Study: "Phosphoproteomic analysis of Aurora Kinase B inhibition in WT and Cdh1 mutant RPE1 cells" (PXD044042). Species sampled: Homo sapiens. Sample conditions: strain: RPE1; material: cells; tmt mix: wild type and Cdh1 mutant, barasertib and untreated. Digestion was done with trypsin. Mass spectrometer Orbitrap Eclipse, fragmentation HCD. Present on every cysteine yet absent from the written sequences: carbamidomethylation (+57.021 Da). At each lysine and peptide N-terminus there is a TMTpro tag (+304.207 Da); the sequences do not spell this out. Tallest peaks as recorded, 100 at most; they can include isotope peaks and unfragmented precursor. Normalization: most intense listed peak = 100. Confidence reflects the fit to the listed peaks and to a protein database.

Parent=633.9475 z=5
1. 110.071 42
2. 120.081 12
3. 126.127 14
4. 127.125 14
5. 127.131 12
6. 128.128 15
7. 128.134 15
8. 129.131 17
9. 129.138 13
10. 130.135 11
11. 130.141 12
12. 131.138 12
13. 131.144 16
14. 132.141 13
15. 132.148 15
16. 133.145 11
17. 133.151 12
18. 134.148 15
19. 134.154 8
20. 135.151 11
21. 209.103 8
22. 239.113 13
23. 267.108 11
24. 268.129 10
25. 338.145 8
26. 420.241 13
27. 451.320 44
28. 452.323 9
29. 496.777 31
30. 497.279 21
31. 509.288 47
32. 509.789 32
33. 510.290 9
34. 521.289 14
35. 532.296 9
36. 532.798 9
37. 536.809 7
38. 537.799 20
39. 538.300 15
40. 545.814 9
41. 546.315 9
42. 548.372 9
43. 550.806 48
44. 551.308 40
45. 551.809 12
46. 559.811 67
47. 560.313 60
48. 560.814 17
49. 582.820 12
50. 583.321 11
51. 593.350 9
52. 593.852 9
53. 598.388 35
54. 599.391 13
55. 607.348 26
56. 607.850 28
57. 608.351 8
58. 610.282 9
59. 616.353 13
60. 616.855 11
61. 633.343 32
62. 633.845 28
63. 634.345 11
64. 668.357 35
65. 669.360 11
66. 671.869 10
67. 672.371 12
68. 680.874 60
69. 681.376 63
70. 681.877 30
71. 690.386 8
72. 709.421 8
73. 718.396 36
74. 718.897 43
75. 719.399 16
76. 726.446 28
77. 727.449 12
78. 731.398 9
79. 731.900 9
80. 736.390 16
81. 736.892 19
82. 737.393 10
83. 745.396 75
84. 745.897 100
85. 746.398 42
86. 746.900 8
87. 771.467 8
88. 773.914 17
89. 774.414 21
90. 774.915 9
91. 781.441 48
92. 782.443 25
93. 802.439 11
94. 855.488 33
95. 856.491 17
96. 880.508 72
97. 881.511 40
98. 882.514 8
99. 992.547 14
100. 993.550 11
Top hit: DTFIVHTIEEIQGLTTAHEQFK, 0.99
Mods: only the fixed ones | Molecular formula: C131[13C]14H227N31[15N]4O43 | Share of listed intensity explained: 90% | Bonds covered: 18 of 21 | Taxon: Homo sapiens | Neutral mass: 3164.701 Da | Cleavage: one end was not made by the enzyme
Interpreted peaks: 110.071 (immonium H), 120.081 (immonium F), 126.127 (reporter), 127.125 (reporter), 127.131 (reporter), 128.128 (reporter), 128.134 (reporter), 129.131 (reporter), 129.138 (reporter), 130.135 (reporter), 130.141 (reporter), 131.138 (reporter), 131.144 (reporter), 132.141 (reporter), 132.148 (reporter), 133.145 (reporter), 133.151 (reporter), 134.148 (reporter), 134.154 (reporter), 135.151 (reporter), 209.103 (int(AH)), 239.113 (int(HT)), 267.108 (int(HE)), 338.145 (int(AHE)), 420.241 (b1), 451.320 (y1), 452.323 (y1+i), 496.777 (y5^2), 497.279 (y5^2+i), 509.288 (b6^2), 509.789 (b6^2+i), 510.290 (b6^2+2i), 521.289 (b2), 532.296 (y6^2), 532.798 (y6^2+i), 550.806 (b7-18^2), 551.308 (b7-18^2+i), 551.809 (b7-18^2+2i), 559.811 (b7^2), 560.313 (b7^2+i), 560.814 (b7^2+2i), 582.820 (y7^2), 583.321 (y7^2+i), 598.388 (y2), 599.391 (y2+i), 607.348 (b8-18^2), 607.850 (b8-18^2+i), 608.351 (b8-18^2+2i), 616.353 (b8^2), 616.855 (b8^2+i), 668.357 (b3), 669.360 (b3+i), 671.869 (b9-18^2), 672.371 (b9-18^2+i), 680.874 (b9^2), 681.376 (y9-17^2), 681.877 (y9-17^2+i), 709.421 (y3-17), 718.396 (y10^2), 718.897 (y10^2+i), 719.399 (y10^2+2i), 726.446 (y3), 727.449 (y3+i), 736.390 (b10-18^2), 736.892 (b10-18^2+i), 737.393 (b10-18^2+2i), 745.396 (b10^2), 745.897 (b10^2+i), 746.398 (b10^2+2i), 746.900 (b10^2+3i), 773.914 (y11-17^2), 774.414 (y11-17^2+i), 774.915 (y11-17^2+2i), 781.441 (b4), 782.443 (b4+i), 855.488 (y4), 856.491 (y4+i), 880.508 (b5), 881.511 (b5+i), 882.514 (b5+2i), 992.547 (y5), 993.550 (y5+i)